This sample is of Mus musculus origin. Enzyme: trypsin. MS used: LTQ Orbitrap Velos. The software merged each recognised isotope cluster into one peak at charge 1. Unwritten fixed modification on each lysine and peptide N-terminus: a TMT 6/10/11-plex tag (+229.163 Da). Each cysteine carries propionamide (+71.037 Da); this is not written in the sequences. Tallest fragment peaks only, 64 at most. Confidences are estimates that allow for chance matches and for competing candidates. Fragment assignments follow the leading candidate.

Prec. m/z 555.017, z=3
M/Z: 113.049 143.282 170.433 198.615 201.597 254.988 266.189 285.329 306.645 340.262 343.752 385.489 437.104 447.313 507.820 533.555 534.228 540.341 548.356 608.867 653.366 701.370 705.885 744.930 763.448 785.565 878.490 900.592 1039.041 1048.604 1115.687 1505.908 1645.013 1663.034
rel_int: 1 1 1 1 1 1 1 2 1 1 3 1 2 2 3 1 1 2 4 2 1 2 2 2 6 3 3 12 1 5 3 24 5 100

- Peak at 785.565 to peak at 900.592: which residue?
  Taking the difference yields 115.027, in agreement with aspartate (D), residue mass 115.027.

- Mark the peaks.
  447.313 is y2 +AK, 548.356 is y3 +T, 763.448 is y5 +NT, 878.490 is y6 +D, 343.752 is b2++ +KV, 785.565 is b3 +V, 900.592 is b4 +D, 507.820 is b5++ +N, 1115.687 is b6 +T, 608.867 is b7++ +T, 1663.034 is p

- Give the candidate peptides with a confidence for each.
  KVVDNTTAK (very high, 99%)

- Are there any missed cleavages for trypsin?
  The peptide has 1, after K1.

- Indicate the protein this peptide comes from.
  Ras-related protein Rab-1B (Rab1b, Q9D1G1), residues 129 to 137.

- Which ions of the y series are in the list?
  y2, y3, y5 and y6.

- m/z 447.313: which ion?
  The signal at m/z 447.313 corresponds to y2, namely the last 2 residues (AK), charge 1+.